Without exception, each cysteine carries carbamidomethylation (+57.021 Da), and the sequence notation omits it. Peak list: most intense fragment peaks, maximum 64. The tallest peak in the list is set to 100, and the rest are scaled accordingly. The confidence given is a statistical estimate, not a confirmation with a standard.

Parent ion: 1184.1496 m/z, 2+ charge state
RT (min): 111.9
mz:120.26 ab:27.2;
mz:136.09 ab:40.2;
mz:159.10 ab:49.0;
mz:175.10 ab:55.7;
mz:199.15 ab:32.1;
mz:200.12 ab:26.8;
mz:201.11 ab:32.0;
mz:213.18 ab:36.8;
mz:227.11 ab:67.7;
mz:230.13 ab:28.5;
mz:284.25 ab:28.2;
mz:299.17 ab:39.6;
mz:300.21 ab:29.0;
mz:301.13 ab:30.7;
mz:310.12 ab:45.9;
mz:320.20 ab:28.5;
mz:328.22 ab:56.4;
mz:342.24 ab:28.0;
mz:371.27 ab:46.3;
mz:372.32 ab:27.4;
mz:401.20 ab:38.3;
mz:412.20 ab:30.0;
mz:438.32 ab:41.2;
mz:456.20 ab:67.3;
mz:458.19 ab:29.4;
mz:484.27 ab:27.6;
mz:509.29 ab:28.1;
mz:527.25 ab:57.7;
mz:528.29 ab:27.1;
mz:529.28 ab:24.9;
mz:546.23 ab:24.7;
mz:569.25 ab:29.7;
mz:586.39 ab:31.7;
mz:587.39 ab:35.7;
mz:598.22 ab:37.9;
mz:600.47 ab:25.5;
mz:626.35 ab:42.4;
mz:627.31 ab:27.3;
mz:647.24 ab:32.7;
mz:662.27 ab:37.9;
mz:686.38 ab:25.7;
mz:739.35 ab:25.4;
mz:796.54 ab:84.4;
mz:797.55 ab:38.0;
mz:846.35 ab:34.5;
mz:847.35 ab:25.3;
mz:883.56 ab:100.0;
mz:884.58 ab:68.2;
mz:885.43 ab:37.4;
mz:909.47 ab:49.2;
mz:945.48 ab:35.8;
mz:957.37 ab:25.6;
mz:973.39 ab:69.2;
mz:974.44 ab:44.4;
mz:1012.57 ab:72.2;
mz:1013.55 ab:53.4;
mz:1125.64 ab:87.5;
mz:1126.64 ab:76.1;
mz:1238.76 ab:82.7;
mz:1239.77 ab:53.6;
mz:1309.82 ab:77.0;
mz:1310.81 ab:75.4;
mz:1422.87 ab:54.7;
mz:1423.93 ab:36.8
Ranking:
- FGDPETQAVLALLESPLGQLLR - 99%
Elemental formula: C107H175N27O33; Calculated monoisotopic mass: 2366.2846 Da; Error: +0.0 ppm; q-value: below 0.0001; From protein: Phosphoribosylamine--glycine ligase (purD, I7GFT2); Order not shown by the fragments: F1-D3, P4-E5, Q7-A8, P16-L17, G18-Q19
Assignments: y1 at 175.10; b3 at 320.20; y3 at 401.20; b5 at 546.23; y5-NH3 at 569.25; y5 at 586.39; b6 at 647.24; y7 at 796.54; y7 iso1 at 797.55; b8 at 846.35; y8 at 883.56; y8 iso1 at 884.58; b9 at 945.48; y9 at 1012.57; y9 iso1 at 1013.55; y10 at 1125.64; y10 iso1 at 1126.64; y11 at 1238.76; y11 iso1 at 1239.77; y12 at 1309.82; y12 iso1 at 1310.81; y13 at 1422.87; y13 iso1 at 1423.93

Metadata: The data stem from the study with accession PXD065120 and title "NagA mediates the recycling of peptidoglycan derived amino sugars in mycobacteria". Sample: Mycolicibacterium smegmatis. Conditions of this sample: material: whole cells; medium: Middlebrook 7H9; time: mid-exponential phase (OD600 0.8); genotype: wild type. Cleaved with trypsin. The instrument in this experiment was Orbitrap Fusion. MS2 resolution: low (0.5 m/z tolerance).